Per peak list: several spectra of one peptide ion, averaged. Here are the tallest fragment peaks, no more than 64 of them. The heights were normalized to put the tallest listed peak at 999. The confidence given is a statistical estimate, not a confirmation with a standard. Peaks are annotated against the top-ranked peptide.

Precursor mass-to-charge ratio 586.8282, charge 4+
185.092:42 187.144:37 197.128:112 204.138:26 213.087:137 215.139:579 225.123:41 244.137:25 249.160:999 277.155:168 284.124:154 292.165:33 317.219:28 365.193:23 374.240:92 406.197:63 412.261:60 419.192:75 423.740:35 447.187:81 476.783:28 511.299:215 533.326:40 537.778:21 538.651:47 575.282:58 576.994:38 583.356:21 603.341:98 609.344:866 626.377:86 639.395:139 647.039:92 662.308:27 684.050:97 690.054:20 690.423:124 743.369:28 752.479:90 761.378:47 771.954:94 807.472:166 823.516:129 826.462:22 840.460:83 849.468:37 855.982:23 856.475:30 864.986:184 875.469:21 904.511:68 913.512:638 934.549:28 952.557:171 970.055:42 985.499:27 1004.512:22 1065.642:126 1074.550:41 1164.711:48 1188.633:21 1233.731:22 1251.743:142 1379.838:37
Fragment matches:
317.219,y3 +GLK
374.240,y4 +G
511.299,y5 +H
639.395,y6 +K
752.479,y7 +L
823.516,y8 +A
412.261,y8²⁺
952.557,y9 +E
476.783,y9²⁺
1065.642,y10 +I
533.326,y10²⁺
1164.711,y11 +V
1251.743,y12 +S
626.377,y12²⁺
1379.838,y13 +K
690.423,y13²⁺
771.954,y14²⁺ +Y
807.472,y15²⁺ +A
538.651,y15³⁺
864.986,y16²⁺ +D
576.994,y16³⁺
913.512,y17²⁺ +P
609.344,y17³⁺
970.055,y18²⁺ +L
647.039,y18³⁺
690.054,y19³⁺ +E
277.155,b2 +YI
406.197,b3 +E
934.549,y9-H2O
1233.731,y12-H2O
855.982,y16-H2O²⁺
856.475,y16-NH3²⁺
904.511,y17-H2O²⁺
249.160,a2
185.092,internal PD-CO
213.087,internal PD
284.124,internal PDA
292.165,internal YK
365.193,internal HGGL
447.187,internal PDAY
575.282,internal PDAYK
662.308,internal PDAYKS
Likeliest peptide: YIELPDAYKSVIEALKHGGLK
Probability correct: 99%
Mods: none
Chemical formula: C109H174N26O31
Share of listed intensity explained: 79%
Source protein: CTP synthase (pyrG, P0A7E5)
Protein's organism: Escherichia coli

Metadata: The sample was prepared from Escherichia coli. Fragmentation mode: HCD.